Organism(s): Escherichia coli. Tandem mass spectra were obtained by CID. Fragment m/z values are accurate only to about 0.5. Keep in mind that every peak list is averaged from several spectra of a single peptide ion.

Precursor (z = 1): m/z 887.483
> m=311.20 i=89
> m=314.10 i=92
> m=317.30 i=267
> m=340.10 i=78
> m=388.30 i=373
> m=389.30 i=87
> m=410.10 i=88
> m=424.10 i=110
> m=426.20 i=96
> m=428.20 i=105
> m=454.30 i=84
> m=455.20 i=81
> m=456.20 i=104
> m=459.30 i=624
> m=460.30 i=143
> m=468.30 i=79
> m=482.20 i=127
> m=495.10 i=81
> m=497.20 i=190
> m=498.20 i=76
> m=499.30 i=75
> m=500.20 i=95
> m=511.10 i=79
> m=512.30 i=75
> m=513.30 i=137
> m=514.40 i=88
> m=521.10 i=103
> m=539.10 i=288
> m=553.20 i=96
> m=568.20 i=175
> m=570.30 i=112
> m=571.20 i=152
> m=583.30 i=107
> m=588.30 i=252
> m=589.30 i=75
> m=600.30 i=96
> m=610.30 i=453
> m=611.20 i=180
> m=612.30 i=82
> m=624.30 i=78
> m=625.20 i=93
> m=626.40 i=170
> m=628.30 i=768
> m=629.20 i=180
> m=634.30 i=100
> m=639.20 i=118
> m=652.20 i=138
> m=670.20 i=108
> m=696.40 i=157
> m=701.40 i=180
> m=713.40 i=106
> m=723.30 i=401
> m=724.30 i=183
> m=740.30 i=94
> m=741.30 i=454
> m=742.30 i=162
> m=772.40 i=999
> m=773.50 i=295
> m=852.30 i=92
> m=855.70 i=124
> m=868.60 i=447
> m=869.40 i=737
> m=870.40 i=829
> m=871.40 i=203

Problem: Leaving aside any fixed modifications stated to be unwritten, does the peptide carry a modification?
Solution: Negative.

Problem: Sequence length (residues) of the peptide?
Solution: It contains 9 residues.

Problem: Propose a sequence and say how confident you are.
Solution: DALEAAGLK
Confidence: secure, 99%
Other candidates: none

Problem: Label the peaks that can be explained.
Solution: y3 = 317.30; y4 = 388.30; y4 13C = 389.30; y5 = 459.30; y5 13C = 460.30; b5-H2O = 482.20; b5 = 500.20; b6-H2O = 553.20; y6-H2O = 570.30; b6 = 571.20; y6 = 588.30; y6 13C = 589.30; a7 = 600.30; b7-H2O = 610.30; b7-H2O 13C = 611.20; b7 = 628.30; b7 13C = 629.20; y7 = 701.40; a8 = 713.40; b8-H2O = 723.30; b8-H2O 13C = 724.30; b8 = 741.30; b8 13C = 742.30; y8 = 772.40; y8 13C = 773.50; parent-H2O = 869.40; parent-NH3 = 870.40

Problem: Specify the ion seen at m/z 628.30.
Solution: The signal at m/z 628.30 corresponds to b7, namely the first 7 residues (DALEAAG), charge 1+.